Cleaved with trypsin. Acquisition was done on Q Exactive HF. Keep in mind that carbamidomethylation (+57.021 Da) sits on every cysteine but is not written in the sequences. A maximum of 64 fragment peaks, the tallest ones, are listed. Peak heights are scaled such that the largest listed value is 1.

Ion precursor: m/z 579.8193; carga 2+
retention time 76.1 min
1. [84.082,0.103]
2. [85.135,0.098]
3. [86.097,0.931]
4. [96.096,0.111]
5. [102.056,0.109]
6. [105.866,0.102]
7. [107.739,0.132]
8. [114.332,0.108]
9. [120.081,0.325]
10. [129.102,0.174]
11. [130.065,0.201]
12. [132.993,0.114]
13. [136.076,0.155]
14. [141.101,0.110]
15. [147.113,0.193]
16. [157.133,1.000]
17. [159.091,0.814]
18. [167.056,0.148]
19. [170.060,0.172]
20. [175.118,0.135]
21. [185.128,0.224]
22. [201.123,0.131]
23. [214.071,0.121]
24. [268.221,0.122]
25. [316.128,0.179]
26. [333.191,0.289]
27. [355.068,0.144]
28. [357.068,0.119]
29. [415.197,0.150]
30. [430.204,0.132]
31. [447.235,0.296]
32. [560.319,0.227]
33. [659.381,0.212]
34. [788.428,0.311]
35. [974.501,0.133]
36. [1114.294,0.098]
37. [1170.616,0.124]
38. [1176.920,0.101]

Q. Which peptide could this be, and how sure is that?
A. AIWEVINWK
Certainty: firm

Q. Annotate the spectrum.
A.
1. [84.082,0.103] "imm K-NH3"
2. [85.135,0.098] "?"
3. [86.097,0.931] "imm L/I"
4. [96.096,0.111] "?"
5. [102.056,0.109] "imm E"
6. [105.866,0.102] "?"
7. [107.739,0.132] "?"
8. [114.332,0.108] "?"
9. [120.081,0.325] "?"
10. [129.102,0.174] "y1-H2O"
11. [130.065,0.201] "?"
12. [132.993,0.114] "?"
13. [136.076,0.155] "?"
14. [141.101,0.110] "?"
15. [147.113,0.193] "y1"
16. [157.133,1.000] "a2"
17. [159.091,0.814] "imm W"
18. [167.056,0.148] "?"
19. [170.060,0.172] "?"
20. [175.118,0.135] "?"
21. [185.128,0.224] "b2"
22. [201.123,0.131] "?"
23. [214.071,0.121] "?"
24. [268.221,0.122] "?"
25. [316.128,0.179] "int. WE"
26. [333.191,0.289] "y2"
27. [355.068,0.144] "?"
28. [357.068,0.119] "?"
29. [415.197,0.150] "int. WEV"
30. [430.204,0.132] "y3-NH3"
31. [447.235,0.296] "y3"
32. [560.319,0.227] "y4"
33. [659.381,0.212] "y5"
34. [788.428,0.311] "y6"
35. [974.501,0.133] "y7"
36. [1114.294,0.098] "?"
37. [1170.616,0.124] "?"
38. [1176.920,0.101] "?"

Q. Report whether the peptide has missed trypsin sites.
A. None present.